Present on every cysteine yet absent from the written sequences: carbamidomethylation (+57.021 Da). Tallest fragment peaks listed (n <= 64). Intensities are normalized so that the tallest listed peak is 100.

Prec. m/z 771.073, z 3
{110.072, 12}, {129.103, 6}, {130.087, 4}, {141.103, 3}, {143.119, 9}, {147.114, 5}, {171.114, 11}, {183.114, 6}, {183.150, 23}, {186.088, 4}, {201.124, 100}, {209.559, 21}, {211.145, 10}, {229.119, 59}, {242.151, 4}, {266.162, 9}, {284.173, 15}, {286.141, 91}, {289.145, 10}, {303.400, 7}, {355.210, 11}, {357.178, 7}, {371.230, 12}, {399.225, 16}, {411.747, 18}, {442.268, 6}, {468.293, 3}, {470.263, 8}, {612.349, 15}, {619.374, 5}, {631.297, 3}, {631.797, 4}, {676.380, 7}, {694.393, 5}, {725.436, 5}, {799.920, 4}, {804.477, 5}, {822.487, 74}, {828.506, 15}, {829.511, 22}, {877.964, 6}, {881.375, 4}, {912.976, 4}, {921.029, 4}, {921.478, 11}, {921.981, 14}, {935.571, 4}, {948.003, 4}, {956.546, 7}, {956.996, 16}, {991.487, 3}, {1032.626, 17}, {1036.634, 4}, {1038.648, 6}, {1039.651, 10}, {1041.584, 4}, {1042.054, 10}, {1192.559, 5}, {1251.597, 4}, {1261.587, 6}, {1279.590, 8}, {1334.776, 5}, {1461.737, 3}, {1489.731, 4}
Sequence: unknown
Measured neutral mass: 2310.197 Da

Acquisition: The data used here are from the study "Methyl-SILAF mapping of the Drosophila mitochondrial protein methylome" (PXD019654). Sample from Drosophila melanogaster. Proteolytic enzyme: trypsin. Fragmentation = HCD.